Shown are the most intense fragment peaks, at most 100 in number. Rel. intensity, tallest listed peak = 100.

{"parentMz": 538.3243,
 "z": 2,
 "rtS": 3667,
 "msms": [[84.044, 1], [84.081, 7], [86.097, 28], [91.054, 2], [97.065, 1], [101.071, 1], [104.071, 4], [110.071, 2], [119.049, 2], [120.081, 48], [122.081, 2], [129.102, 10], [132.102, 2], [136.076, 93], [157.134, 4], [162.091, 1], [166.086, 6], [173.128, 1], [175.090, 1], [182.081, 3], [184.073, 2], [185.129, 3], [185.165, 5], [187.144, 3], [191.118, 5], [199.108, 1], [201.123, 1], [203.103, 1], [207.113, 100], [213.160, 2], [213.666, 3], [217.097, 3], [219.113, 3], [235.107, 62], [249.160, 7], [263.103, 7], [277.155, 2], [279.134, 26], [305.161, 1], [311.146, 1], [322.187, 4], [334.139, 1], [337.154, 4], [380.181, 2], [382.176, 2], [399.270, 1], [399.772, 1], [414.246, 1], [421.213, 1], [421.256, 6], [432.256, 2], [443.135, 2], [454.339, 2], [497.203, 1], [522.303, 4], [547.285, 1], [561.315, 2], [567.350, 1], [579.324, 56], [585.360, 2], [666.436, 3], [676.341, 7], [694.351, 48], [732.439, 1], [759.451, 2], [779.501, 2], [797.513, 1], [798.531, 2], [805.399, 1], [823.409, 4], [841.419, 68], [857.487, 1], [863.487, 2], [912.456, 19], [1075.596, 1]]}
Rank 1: VLKLLETPY
Match confidence: probable
Calculated monoisotopic mass: 1074.6325 Da
Bond coverage: 5 of 8
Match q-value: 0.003
Protein match: Protein adenylyltransferase SelO, mitochondrial (SELENOO, Q9BVL4)
Protein positions: 619-627
Order not fixed by the main ion series: V1-L2, K3-L4, L5-E6
Identified fragments: 84.044 imm. E-H2O | 84.081 imm. K-NH3 | 86.097 imm. L/I | 136.076 imm. Y | 182.081 y1 | 185.165 a2 | 213.160 b2 | 279.134 y2 | 380.181 y3 | 454.339 b4 | 779.501 b7-H2O | 797.513 b7 | 863.487 y7

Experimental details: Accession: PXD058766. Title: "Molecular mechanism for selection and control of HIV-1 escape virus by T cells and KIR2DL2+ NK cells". Species in the dataset: Homo sapiens and Human immunodeficiency virus 1. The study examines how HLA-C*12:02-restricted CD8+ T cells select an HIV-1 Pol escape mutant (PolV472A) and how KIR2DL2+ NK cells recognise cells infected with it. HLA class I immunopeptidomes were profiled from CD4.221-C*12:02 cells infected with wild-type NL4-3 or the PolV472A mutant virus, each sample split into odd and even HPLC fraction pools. The sample: strain: CD4.221-C*12:02; material: B lymphoblastoid cells; treatment: HIV-1 NL4-3 PolV472A infection; genotype: virus Pol V472A mutant; time: 3 days post infection; extract: HLA class I peptides (W6/32 immunoprecipitation); fraction: odd fraction pool. Keep in mind that nobody digested this sample with a protease before measuring it. The instrument used was Q Exactive HF.